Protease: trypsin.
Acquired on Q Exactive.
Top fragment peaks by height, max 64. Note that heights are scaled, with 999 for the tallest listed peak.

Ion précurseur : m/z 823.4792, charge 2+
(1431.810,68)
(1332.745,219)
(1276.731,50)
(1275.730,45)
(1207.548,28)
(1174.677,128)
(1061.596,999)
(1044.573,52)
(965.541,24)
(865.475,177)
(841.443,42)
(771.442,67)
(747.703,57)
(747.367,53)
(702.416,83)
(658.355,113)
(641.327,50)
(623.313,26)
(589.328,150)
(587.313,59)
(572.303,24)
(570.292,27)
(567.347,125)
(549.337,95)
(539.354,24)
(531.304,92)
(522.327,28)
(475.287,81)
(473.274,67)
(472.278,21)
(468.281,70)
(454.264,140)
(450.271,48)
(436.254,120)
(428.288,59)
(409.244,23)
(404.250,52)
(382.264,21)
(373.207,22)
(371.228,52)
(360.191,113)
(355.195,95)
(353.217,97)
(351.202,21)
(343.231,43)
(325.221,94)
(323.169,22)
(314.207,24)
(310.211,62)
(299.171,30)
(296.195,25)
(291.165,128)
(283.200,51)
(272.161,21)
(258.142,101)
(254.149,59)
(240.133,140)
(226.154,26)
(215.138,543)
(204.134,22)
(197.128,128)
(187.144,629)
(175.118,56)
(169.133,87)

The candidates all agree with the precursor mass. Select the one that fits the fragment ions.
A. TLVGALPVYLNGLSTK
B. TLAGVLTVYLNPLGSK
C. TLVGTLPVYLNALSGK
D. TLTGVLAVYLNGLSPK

Select C (TLVGTLPVYLNALSGK). Tally of matched b and y ions: 6 for A, 4 for B, 17 for C and 7 for D.

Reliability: confident
Identified fragments: a2 187.144; b2-H2O 197.128; y2 204.134; b2 215.138; internal VGT-H2O 240.133; internal GTL-H2O 254.149; internal VGT 258.142; internal GTL 272.161; y3 291.165; b3-H2O 296.195; internal LNA 299.171; internal LPV 310.211; b3 314.207; a4 343.231; b4-H2O 353.217; internal PVY 360.191; b4 371.228; y4 404.250; b5-H2O 454.264; b5 472.278; internal LPVY 473.274; y5 475.287; y10++ 531.304; b6-H2O 567.347; y6-NH3 572.303; internal PVYLN 587.313; y6 589.328; internal PVYLNA 658.355; y7 702.416; y8 865.475; y10-NH3 1044.573; y10 1061.596; y11 1174.677; y12 1275.730; y12 M+1 1276.731; y13 1332.745; y14 1431.810